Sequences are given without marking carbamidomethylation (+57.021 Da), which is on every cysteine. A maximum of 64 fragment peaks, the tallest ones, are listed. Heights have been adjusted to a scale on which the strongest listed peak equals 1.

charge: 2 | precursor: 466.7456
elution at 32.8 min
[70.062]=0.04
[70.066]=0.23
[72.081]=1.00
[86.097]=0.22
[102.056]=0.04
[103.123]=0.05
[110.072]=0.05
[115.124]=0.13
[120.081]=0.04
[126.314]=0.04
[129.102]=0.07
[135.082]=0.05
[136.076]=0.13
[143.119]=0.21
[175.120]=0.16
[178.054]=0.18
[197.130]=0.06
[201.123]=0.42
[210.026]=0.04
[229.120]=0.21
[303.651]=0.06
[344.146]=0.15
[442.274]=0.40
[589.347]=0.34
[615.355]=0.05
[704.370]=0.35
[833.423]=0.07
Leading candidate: VEDFPVAR 99%
PTMs: none
Monoisotopic mass: 931.4763 Da
Error: +0.3 ppm
Intensity explained: 73%
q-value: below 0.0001
From protein: Aminotransferase (RAM_01055, A0A9R0NQF5)
Position in protein: 328-335
Organism: Amycolatopsis mediterranei
Precursor neutral mass: 931.477 Da
Order taken from the database: P5-A7
Ions assigned: {"70.066": "Imm-P", "72.081": "Imm-V", "102.056": "Imm-E", "120.081": "Imm-F", "175.120": "y1", "197.130": "int(PV)", "201.123": "a2", "229.120": "b2", "344.146": "b3", "442.274": "y4", "589.347": "y5", "704.370": "y6", "833.423": "y7"}

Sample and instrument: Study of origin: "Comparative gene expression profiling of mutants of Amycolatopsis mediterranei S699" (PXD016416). Taxon: Amycolatopsis mediterranei S699. Recorded for this sample: material: cells. Digestion of the proteins employed trypsin. Run on Q Exactive.